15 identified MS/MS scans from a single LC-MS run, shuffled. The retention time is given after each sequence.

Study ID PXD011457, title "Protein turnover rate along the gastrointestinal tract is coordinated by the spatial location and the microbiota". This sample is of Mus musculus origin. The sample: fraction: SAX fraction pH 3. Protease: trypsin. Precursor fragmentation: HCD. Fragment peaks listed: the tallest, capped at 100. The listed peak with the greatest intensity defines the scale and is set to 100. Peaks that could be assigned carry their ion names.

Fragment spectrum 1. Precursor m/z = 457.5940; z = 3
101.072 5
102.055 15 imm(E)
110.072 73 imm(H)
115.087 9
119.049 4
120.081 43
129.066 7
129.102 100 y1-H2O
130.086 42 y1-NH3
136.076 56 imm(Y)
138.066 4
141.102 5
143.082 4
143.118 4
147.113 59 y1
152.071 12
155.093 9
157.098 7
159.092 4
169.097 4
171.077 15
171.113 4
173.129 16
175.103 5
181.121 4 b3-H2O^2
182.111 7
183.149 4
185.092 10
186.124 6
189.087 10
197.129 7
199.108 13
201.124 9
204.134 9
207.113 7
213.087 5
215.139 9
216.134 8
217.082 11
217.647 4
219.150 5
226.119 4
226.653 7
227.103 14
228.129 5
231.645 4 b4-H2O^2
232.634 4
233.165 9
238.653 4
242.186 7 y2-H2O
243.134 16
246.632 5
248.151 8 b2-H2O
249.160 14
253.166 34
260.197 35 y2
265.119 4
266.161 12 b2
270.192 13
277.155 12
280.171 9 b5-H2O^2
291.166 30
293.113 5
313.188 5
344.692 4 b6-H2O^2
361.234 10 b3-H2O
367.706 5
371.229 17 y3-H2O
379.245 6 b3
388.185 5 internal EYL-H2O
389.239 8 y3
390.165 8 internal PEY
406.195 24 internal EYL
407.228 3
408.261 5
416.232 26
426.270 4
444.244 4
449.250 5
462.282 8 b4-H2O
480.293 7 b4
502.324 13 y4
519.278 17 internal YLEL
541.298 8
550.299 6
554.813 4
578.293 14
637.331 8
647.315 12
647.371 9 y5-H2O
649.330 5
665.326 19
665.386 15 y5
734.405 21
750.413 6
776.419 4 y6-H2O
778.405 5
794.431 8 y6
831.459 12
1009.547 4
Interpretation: HKLTPEYLELK - very high, 99%
RT (min): 33.7

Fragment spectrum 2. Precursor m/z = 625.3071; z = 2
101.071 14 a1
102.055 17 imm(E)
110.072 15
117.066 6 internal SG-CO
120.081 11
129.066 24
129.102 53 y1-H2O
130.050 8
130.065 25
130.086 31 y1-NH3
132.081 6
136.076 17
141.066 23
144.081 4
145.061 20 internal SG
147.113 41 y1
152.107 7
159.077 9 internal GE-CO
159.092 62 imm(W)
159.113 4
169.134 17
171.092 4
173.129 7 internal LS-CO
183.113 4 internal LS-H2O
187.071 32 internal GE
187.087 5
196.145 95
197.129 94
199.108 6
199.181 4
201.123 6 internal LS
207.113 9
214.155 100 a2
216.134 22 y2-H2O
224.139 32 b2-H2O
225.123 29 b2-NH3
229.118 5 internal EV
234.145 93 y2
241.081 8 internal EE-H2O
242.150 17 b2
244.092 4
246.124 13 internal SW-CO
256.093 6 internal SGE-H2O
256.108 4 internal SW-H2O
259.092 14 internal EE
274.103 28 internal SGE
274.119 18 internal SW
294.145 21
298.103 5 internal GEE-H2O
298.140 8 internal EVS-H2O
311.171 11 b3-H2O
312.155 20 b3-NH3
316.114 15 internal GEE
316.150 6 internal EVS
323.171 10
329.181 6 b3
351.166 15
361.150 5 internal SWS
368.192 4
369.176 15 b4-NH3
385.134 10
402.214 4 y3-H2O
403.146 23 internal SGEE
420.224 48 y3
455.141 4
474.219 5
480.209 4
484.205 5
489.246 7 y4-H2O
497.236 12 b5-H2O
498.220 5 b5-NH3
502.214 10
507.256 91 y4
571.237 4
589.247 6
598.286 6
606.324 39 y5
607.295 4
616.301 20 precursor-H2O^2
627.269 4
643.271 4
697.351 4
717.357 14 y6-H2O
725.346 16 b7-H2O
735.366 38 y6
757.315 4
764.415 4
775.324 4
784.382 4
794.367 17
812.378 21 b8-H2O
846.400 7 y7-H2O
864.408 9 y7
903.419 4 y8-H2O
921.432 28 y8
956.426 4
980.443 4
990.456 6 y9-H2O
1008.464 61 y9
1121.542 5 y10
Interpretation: QLSGEEVSWSK - very high, 99%
RT (min): 30.0

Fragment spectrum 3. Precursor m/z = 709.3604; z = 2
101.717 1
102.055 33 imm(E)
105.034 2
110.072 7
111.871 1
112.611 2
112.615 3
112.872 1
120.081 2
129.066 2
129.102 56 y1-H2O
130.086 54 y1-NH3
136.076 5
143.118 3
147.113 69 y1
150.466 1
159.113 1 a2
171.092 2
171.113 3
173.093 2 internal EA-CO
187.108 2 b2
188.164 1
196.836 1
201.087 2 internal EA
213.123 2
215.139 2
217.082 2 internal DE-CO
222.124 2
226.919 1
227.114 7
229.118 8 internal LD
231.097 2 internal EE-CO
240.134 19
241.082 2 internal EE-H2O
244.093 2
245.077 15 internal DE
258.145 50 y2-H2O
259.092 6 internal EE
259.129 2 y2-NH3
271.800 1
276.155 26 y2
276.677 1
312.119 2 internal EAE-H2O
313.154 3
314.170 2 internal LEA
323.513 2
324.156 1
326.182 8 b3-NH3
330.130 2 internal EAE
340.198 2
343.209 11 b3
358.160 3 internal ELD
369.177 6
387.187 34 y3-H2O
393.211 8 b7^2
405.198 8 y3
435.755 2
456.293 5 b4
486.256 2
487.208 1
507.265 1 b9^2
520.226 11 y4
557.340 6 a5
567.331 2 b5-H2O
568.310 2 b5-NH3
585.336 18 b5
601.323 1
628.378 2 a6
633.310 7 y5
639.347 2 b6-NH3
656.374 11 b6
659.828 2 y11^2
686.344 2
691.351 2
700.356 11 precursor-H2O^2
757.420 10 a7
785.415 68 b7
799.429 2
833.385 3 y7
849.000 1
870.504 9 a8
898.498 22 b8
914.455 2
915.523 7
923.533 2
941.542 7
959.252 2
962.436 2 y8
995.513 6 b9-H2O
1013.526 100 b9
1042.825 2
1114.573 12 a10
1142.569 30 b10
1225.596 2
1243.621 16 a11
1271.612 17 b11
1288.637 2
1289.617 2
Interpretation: VSRLEAELDEEK - very high, 99%
RT (min): 27.9

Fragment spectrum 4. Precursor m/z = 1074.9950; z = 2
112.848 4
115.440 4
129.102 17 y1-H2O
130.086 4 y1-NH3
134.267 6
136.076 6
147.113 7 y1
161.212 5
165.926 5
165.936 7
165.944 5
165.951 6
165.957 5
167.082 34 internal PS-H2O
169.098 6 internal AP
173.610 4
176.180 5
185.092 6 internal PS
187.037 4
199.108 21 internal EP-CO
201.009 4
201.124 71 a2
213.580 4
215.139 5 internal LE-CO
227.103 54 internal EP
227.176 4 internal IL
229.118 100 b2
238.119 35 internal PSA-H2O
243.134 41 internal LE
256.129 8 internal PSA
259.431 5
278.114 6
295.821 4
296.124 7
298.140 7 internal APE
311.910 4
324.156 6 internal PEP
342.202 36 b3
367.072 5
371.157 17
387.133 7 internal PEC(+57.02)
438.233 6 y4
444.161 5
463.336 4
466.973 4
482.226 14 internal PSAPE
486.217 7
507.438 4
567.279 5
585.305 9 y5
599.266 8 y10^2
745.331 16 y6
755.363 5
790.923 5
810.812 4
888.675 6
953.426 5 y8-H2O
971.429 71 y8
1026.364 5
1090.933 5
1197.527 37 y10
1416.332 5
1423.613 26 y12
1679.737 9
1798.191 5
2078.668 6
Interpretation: DILEPSAPEPEPEC(+57.02)FGSFK - very high, 99%
RT (min): 80.0

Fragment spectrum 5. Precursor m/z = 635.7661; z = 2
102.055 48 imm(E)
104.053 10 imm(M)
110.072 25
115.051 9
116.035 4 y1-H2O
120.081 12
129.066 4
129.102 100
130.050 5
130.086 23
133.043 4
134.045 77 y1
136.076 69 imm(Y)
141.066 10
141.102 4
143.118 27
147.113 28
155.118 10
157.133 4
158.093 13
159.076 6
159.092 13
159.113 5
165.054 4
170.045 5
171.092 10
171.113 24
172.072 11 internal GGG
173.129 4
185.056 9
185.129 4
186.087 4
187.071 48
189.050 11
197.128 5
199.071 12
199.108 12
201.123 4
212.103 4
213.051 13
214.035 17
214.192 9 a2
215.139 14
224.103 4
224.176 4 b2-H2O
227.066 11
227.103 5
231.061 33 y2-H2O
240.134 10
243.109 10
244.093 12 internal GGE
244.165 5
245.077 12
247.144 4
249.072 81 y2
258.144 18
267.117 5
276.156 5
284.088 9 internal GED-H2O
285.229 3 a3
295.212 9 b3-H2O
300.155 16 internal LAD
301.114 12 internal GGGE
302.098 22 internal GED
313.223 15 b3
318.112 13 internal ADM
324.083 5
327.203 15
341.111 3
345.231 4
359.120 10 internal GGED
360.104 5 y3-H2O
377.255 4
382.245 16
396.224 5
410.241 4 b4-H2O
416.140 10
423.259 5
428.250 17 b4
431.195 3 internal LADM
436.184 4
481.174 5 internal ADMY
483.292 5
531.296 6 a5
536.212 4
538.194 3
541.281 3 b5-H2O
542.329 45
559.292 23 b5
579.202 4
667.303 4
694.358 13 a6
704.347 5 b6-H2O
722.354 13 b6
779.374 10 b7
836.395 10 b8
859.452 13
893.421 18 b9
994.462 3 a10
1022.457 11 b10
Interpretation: KLADMYGGGEDD - very high, 99%
RT (min): 22.7

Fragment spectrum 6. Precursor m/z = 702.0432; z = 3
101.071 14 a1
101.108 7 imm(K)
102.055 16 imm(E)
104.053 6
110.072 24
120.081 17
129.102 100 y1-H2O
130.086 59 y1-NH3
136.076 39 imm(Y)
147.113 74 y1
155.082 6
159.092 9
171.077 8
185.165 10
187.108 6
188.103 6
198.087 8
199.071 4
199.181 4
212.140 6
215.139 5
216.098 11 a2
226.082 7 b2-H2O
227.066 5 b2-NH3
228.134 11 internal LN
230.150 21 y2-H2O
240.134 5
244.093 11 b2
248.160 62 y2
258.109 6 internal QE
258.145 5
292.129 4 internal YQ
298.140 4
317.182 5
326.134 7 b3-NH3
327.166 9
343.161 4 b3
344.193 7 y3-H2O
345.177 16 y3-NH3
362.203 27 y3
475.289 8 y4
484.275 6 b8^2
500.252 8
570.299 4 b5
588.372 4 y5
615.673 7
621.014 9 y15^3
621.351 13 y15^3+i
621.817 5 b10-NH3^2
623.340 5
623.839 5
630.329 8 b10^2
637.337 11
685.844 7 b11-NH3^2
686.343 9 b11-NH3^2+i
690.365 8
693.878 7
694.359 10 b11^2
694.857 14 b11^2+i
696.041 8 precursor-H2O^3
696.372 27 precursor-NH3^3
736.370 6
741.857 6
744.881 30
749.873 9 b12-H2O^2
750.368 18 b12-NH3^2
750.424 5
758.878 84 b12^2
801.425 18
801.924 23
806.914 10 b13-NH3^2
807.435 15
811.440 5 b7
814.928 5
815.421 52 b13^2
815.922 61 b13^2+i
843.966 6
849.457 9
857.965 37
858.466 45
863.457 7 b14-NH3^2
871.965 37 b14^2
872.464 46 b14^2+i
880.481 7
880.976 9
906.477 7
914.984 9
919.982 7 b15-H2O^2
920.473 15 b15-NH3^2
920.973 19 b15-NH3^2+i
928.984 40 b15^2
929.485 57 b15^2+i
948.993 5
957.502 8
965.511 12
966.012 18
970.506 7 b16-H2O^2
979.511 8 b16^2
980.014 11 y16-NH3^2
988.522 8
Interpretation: QDVARQLREYQELLNTK - very high, 99%
RT (min): 70.7

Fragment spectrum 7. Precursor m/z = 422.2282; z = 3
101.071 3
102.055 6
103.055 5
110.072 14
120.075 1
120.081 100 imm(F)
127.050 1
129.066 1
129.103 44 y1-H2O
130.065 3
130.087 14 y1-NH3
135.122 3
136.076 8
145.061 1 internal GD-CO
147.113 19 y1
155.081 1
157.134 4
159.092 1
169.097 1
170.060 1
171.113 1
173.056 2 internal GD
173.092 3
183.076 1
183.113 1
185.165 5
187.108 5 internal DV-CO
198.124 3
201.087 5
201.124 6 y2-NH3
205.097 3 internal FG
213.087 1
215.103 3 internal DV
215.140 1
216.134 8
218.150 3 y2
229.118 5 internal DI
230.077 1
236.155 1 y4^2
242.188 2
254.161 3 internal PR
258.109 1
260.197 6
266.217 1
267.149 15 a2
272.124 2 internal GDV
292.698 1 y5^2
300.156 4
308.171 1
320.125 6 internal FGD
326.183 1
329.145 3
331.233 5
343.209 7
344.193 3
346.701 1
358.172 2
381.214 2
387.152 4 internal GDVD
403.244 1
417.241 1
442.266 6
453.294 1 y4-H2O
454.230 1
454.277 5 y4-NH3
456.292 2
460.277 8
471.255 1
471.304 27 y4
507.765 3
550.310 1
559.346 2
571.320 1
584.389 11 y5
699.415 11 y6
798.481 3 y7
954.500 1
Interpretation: FFGDVDIPRAK - very high, 99%
Further peaks fit a co-eluting peptide: SKQEALKNDLVEALK, charge 4, m/z 422.24; its peaks: 216.134 [b2]; 260.197 [y2]; 331.233 [y3]; 344.193 [b3]; 460.277 [y4]; 559.346 [y5]
RT (min): 47.1

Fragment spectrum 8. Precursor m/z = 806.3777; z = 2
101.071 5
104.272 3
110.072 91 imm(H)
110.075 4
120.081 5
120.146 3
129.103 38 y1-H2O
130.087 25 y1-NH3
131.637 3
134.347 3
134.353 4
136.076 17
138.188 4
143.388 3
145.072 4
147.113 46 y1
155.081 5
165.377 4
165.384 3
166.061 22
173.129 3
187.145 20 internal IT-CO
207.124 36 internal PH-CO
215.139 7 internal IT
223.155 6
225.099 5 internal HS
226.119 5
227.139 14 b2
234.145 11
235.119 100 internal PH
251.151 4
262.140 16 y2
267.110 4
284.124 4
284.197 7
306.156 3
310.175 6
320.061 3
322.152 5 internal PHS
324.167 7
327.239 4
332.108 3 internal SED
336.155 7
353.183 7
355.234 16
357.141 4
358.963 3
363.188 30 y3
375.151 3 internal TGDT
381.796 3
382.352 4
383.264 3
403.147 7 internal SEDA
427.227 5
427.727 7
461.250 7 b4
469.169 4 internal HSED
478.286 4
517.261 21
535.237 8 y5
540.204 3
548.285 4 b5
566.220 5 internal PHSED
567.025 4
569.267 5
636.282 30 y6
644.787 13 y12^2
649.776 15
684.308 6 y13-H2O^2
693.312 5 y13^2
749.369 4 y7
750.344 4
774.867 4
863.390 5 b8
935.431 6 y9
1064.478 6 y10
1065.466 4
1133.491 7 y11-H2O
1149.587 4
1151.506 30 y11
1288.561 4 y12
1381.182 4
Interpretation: (+42.01)-ALPHSEDAITGDTDK - very high, 99%
RT (min): 35.0

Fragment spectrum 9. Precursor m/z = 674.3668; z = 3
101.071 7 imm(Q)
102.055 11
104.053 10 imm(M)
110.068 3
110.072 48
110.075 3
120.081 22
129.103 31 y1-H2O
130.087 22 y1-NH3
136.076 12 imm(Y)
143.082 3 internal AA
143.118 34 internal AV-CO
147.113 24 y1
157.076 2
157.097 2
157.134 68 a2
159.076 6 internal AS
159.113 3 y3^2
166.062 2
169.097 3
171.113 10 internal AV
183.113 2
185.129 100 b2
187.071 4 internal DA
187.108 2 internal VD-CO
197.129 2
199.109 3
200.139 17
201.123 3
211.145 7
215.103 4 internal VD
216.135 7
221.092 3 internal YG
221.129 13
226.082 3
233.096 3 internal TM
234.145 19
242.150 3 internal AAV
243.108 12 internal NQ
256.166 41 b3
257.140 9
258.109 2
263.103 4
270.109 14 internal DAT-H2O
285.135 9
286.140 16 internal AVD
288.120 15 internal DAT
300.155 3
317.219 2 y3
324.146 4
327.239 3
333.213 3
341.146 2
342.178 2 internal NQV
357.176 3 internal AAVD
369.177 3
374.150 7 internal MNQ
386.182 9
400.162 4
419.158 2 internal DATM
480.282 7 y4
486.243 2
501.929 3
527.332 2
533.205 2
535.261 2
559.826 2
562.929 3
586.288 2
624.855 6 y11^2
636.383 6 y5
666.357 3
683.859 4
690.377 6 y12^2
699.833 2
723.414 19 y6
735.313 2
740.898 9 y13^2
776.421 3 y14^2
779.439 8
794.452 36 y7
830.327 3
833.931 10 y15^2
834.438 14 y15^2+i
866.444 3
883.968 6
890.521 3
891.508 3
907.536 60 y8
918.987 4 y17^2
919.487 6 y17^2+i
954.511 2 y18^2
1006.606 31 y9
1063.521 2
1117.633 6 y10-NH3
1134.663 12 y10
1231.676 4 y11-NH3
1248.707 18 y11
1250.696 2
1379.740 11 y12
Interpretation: LAAVDATMNQVLASRYGIK - very high, 99%
RT (min): 80.1

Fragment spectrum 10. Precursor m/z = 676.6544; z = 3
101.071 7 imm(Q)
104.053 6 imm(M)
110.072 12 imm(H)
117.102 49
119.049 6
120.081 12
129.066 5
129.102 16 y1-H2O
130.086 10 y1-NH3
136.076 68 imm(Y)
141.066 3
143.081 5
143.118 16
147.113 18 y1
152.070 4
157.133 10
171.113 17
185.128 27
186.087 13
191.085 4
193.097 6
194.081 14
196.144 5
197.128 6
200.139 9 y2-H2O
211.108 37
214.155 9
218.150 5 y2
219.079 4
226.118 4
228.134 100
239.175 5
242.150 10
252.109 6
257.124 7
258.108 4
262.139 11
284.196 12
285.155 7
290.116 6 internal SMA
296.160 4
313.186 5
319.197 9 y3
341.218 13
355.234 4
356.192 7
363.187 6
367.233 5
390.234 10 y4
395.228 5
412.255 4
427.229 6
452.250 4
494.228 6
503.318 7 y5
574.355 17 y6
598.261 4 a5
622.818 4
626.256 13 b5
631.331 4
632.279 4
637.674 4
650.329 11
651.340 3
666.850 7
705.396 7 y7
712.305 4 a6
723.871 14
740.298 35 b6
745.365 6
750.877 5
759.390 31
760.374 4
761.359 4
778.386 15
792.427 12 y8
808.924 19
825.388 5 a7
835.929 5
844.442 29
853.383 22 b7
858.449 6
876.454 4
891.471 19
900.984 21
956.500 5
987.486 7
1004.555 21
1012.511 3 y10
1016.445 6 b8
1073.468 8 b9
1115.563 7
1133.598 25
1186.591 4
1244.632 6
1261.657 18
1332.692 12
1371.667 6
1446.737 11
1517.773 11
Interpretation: (-17.03)-QYDVHNLYGYSMAIATAK - very high, 99%
RT (min): 96.9

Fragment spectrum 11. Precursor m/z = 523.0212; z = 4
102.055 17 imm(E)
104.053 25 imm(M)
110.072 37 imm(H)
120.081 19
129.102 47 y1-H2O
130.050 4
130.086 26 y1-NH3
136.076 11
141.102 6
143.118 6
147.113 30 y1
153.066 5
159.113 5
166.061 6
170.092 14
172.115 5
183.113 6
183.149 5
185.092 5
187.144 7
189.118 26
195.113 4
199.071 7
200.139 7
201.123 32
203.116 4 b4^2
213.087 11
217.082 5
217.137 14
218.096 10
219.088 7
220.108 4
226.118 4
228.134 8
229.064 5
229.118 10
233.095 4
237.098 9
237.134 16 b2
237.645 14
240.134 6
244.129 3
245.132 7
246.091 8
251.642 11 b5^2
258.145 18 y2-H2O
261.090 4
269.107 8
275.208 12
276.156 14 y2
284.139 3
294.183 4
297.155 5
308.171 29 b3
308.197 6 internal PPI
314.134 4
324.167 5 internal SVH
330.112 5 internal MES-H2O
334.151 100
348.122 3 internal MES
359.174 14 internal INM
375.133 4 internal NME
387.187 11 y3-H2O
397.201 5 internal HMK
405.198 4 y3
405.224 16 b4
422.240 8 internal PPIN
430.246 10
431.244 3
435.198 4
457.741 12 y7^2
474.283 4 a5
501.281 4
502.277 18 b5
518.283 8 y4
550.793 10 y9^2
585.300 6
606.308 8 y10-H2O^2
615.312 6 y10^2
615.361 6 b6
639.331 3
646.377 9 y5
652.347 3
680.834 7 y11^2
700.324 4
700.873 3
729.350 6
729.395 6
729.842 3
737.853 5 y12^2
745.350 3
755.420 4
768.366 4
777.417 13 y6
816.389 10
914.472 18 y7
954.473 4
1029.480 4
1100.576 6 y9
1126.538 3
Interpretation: VHAPPINMESVHMKIEEK - very high, 99%
RT (min): 44.6

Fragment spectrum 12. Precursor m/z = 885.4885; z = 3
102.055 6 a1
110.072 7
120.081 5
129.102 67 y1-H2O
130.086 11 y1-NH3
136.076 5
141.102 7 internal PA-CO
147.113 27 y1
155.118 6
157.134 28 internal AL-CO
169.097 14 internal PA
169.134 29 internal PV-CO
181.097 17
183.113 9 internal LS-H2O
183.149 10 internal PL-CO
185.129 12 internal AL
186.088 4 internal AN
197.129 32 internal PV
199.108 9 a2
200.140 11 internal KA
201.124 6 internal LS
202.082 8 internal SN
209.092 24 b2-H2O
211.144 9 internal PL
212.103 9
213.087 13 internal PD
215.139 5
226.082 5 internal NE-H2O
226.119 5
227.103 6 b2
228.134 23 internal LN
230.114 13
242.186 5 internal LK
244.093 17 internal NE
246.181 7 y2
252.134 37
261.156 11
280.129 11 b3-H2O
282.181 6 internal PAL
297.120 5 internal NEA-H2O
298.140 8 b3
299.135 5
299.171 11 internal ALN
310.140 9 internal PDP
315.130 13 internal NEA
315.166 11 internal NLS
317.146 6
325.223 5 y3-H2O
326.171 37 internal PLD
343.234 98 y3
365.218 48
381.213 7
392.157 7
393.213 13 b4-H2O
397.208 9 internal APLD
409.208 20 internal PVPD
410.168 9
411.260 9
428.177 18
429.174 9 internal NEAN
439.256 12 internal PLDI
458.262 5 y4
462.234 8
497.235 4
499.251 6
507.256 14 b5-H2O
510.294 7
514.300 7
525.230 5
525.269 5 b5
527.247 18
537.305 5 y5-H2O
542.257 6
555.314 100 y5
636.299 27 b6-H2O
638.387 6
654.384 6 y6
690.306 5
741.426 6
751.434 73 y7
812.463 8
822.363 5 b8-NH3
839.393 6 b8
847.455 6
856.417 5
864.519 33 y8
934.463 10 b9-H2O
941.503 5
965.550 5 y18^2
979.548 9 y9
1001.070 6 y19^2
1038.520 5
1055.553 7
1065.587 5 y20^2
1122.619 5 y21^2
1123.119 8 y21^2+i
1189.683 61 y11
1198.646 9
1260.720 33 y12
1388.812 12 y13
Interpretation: EPALNEANLSNLKAPLDIPVPDPVK - very high, 99%
RT (min): 100.4

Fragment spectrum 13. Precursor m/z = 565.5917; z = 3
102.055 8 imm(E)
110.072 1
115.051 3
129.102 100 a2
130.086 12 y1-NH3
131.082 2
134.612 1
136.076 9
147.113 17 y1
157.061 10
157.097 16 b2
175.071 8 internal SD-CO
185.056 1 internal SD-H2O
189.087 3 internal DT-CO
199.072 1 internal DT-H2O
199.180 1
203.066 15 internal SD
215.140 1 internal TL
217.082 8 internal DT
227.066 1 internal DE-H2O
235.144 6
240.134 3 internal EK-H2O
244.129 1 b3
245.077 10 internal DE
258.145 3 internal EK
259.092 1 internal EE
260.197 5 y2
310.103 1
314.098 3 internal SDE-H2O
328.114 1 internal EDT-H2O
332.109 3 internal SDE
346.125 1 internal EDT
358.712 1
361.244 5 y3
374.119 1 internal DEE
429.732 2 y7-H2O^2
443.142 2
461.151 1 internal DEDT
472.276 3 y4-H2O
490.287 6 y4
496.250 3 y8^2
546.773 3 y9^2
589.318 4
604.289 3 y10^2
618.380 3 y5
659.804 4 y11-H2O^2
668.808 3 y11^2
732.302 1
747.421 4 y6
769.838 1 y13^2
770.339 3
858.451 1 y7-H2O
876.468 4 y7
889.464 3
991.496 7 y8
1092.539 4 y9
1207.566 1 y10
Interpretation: GVSDEDTDEEKETLK - very high, 99%
RT (min): 12.9

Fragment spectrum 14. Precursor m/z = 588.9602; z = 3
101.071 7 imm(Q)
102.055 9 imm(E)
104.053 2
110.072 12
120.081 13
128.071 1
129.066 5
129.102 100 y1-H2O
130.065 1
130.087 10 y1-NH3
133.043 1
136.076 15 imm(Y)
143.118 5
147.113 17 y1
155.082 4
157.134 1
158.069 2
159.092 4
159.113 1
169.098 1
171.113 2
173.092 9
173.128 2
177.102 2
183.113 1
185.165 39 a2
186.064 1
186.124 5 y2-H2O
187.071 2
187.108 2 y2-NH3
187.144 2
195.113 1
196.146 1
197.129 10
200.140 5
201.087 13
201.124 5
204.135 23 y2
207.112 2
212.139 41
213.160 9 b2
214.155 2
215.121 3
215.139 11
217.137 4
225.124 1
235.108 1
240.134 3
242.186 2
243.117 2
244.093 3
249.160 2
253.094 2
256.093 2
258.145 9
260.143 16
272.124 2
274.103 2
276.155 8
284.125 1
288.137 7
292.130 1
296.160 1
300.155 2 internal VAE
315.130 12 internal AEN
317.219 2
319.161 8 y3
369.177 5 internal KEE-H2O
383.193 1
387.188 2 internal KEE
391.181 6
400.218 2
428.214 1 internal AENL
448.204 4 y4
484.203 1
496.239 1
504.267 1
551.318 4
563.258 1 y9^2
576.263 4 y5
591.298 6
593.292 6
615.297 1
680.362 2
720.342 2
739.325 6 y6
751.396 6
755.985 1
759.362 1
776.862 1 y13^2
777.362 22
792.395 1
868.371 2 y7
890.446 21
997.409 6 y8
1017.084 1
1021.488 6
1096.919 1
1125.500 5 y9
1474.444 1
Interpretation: LVAENLKEEYQEDGK - very high, 99%
RT (min): 28.7

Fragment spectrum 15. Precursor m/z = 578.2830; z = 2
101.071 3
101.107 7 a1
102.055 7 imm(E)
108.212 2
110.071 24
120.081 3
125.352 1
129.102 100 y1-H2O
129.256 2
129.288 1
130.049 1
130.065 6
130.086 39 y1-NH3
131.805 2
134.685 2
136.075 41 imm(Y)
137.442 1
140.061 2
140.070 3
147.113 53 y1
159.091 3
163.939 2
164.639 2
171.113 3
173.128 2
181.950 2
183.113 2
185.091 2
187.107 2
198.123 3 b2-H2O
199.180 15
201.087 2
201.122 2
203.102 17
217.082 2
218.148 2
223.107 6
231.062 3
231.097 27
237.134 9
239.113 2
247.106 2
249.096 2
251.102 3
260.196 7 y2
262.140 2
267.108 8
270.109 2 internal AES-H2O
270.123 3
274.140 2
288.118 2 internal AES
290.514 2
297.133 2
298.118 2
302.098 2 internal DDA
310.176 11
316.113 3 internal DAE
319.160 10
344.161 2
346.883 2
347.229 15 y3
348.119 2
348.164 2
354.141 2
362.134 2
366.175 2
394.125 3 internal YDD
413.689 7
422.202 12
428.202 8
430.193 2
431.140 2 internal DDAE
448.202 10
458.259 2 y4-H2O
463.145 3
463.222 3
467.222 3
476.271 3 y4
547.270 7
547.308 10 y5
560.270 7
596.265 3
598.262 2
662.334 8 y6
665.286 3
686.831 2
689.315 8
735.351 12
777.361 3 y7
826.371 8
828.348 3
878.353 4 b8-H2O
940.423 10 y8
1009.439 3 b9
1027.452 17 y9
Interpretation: KSYDDAESLK - very high, 99%
Further peaks fit a co-eluting peptide: TEVHESYYK, charge 2, m/z 578.27; its peaks: 231.097 [b2]; 310.176 [y2]; 467.222 [b4]; 560.270 [y4]; 596.265 [b5]; 689.315 [y5]; 826.371 [y6]
RT (min): 10.6